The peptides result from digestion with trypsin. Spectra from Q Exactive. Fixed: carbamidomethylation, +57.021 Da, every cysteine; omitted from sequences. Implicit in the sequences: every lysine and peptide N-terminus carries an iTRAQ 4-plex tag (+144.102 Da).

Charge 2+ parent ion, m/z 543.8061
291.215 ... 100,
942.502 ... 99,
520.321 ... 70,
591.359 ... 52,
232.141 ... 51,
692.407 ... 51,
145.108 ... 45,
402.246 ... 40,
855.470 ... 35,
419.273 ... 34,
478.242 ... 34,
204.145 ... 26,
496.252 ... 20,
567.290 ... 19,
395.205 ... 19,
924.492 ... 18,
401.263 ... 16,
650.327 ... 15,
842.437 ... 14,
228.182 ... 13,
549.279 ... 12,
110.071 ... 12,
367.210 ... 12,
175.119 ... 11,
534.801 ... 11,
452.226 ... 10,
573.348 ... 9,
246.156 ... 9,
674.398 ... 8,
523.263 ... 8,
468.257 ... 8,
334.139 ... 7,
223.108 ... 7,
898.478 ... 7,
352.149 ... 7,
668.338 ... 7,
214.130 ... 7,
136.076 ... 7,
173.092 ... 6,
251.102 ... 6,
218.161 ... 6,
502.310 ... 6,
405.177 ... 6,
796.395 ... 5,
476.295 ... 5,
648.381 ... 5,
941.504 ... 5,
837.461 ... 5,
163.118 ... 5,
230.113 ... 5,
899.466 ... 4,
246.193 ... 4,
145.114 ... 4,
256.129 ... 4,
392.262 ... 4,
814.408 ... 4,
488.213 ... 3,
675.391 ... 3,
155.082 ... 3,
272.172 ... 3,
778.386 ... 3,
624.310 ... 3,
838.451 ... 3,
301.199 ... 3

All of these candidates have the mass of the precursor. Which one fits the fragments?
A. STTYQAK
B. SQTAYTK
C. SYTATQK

Option C: SYTATQK. How many b and y ions match? 4 for A, 5 for B and 12 for C.

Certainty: confident
Peak labels:
m/z 136.076: Y immonium
m/z 145.108: cleaved tag
m/z 155.082: int(TA-H2O)
m/z 173.092: int(TA)
m/z 204.145: a1
m/z 230.113: int(TQ)
m/z 232.141: b1
m/z 291.215: y1
m/z 367.210: a2
m/z 395.205: b2
m/z 401.263: y2-H2O
m/z 402.246: y2-NH3
m/z 419.273: y2
m/z 468.257: a3
m/z 478.242: b3-H2O
m/z 496.252: b3
m/z 502.310: y3-H2O
m/z 520.321: y3
m/z 534.801: prec-H2O 2+
m/z 549.279: b4-H2O
m/z 567.290: b4
m/z 573.348: y4-H2O
m/z 591.359: y4
m/z 650.327: b5-H2O
m/z 668.338: b5
m/z 674.398: y5-H2O
m/z 692.407: y5
m/z 778.386: b6-H2O
m/z 796.395: b6
m/z 837.461: y6-H2O
m/z 838.451: y6-NH3
m/z 855.470: y6